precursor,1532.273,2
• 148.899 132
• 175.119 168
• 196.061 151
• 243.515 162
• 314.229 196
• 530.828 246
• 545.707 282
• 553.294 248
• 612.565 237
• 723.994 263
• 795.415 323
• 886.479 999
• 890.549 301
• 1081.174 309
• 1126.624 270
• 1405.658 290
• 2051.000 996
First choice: IDPLNLEAFLVEASESYASQPEIQLMR [0.60]
Neutral mass: 3062.531 Da
Identified fragments: 175.119 is y1; 553.294 is b5; 795.415 is b7; 886.479 is y7; 1126.624 is b10; 1405.658 is y12-NH3; 2051.000 is y18

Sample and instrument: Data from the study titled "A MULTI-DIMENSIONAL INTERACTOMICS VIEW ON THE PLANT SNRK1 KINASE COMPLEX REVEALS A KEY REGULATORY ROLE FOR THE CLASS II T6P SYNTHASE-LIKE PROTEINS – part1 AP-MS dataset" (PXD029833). Species: Arabidopsis thaliana. The enzyme used for digestion was trypsin.